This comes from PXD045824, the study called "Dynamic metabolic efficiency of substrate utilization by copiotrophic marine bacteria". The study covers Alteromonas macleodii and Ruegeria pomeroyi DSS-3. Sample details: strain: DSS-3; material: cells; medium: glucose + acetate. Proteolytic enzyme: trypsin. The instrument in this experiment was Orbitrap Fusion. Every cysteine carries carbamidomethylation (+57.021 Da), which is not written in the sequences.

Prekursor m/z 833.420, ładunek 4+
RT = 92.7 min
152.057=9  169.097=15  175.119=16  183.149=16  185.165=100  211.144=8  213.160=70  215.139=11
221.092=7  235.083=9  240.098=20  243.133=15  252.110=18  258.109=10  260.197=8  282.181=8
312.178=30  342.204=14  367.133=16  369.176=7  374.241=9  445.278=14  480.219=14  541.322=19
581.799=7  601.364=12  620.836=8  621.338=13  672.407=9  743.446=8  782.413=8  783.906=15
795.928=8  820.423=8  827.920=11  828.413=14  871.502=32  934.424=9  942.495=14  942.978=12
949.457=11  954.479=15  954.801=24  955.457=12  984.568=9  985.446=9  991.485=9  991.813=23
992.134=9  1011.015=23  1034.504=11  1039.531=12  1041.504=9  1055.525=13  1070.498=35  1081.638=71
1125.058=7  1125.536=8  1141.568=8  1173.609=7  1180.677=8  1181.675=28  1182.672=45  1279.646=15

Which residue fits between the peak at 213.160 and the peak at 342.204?
The observed gap, 129.044, agrees with the residue mass of glutamate (E), 129.043.

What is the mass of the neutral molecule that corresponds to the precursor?
Subtract 1.00728 from the m/z and multiply the result by 4: 3329.651 Da.

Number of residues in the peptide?
Length: 33 residues.

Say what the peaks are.
- 260.20: y2
- 374.24: y3
- 445.28: y4
- 601.36: y6
- 672.41: y7
- 743.45: y8
- 871.50: y10
- 984.57: y11
- 1081.64: y12
- 541.32: y12^2+
- 942.50: y19^2+
- 1011.02: y20^2+
- 1039.53: y21^2+
- 782.41: y24^3+
- 820.42: y25^3+
- 954.48: y29^3+
- 213.16: b2
- 342.20: b3
- 1125.54: b21^2+
- 185.17: a2
- 183.15: int(PI-CO)
- 211.14: int(PI)
- 215.14: int(LE-CO)
- 240.10: int(EQ-H2O)
- 243.13: int(LE)
- 252.11: int(GHG)
- 258.11: int(EQ)

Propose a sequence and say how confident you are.
  VLEQGTDENGPIGHGWTYSAHPIGAAAGVANLK (prob. 0.99)

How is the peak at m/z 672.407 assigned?
mz=672.407; ion=y7; description=the last 7 residues (AGVANLK), charge 1+

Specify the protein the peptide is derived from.
Diaminobutyric acid transaminase (doeD, Q5LUB8, Ruegeria pomeroyi), residues 309 to 341.

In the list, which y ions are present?
y2, y3, y4, y6, y7, y8, y10, y11, y12, y19, y20, y21, y24, y25 and y29.

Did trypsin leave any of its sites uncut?
It has none.